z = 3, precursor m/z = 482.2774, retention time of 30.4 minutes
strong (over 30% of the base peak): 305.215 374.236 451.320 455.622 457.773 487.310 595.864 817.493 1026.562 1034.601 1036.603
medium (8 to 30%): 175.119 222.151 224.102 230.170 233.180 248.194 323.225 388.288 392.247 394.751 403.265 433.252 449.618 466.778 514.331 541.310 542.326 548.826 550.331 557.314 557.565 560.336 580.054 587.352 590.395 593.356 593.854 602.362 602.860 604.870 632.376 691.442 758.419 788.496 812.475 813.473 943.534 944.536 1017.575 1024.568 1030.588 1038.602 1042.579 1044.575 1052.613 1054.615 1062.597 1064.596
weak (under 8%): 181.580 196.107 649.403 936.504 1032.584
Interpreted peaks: [(451.32, "y1+ +K(+304.21)"), (403.27, "y4++ +PTR"), (487.31, "y6++ +PA"), (590.40, "y2-NH3+"), (691.44, "y3-NH3+"), (788.50, "y4-NH3+"), (394.75, "y4-NH3++"), (542.33, "b3-H3PO4+"), (449.62, "p-H3PO4+++"), (305.22, "whole tag")]
Assignment: (+304.21)-S(+79.97)PAPTRK(+304.21) - 98%
PTMs: a TMTpro tag on the N-terminus, phosphorylation on S1 and a TMTpro tag on K7 | Molecular formula: C48[13C]14H108N13[15N]4O19P | Calculated mass: 1443.8096 Da | Matched intensity: 20% | Bond coverage: 3 of 6 | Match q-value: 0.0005 | Protein: Synaptojanin-1 (SYNJ1, O43426) | Residues: 1134-1140 | Species: Homo sapiens | Observed mass: 1443.810 Da | Residues whose order the peaks leave open: P2-A3, P4-R6

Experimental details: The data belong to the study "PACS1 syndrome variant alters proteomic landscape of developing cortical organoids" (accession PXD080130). Sampled organism(s): Homo sapiens. The sample: material: cortical organoids. Enzymatic digestion was performed using trypsin. Measured on Orbitrap Fusion Lumos (HCD).